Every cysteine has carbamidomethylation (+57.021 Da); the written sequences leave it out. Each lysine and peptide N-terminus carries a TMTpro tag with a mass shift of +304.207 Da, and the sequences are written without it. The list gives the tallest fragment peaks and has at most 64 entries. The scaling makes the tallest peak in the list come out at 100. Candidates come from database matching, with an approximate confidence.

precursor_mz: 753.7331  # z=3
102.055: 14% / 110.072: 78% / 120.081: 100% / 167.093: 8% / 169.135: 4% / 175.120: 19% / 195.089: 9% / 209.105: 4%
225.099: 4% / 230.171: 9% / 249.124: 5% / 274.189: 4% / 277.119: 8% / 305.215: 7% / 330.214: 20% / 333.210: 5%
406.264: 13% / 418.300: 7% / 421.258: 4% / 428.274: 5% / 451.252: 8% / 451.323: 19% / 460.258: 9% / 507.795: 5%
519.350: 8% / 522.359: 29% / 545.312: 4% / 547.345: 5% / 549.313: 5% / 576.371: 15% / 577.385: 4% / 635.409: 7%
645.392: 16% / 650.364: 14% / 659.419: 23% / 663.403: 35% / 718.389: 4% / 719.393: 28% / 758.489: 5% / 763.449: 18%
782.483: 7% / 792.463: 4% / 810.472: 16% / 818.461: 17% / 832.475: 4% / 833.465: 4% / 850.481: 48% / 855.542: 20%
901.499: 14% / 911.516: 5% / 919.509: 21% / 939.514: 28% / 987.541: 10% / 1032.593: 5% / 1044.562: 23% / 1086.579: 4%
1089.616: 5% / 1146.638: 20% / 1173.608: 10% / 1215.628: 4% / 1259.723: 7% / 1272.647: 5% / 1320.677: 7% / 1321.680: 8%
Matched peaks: [(175.120, "y1"), (274.189, "y2"), (421.258, "y3"), (549.313, "y4"), (650.364, "y5"), (763.449, "y6"), (850.481, "y7"), (987.541, "y8"), (1044.562, "y9"), (1173.608, "y10"), (1320.677, "y11"), (406.264, "b1"), (519.350, "b2"), (576.371, "b3"), (663.403, "b4"), (810.472, "b5"), (939.514, "b6"), (1086.579, "b7"), (1215.628, "b8"), (1272.647, "b9"), (832.475, "y7-H2O"), (645.392, "b4-H2O"), (792.463, "b5-H2O"), (635.409, "a4"), (911.516, "a6"), (167.093, "int GH-CO"), (195.089, "int GH"), (225.099, "int HS"), (249.124, "int FE-CO"), (277.119, "int FE"), (102.055, "Imm-E"), (110.072, "Imm-H"), (120.081, "Imm-F"), (305.215, "cleaved tag"), (1321.680, "y11+i")]
Candidate: TLGSFEFEGHSLTQFVR
Confidence: 0.99
Modifications: only the fixed ones
Formula: C97[13C]7H156N24[15N]2O30
Explained intensity: 64%
Backbone bonds with an ion: 16 of 16
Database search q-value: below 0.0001
Neutral mass: 2258.177 Da
Stretches of unproven order: none
Apparently also in the isolation window: IEGDVTLGGLFPVHAK/3 at m/z 754.45, with y1 451.323, y2 522.359, b2 547.345, y3 659.419, b4 719.393, y4 758.489, b5 818.461, y5 855.542, b6 919.509, b7 1032.593, b8 1089.616, b9 1146.638, b10 1259.723

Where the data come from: The sample was prepared from Mus musculus. Sample details: material: medial prefrontal cortex. Proteolysis: trypsin. Instrument used: Orbitrap Fusion Lumos.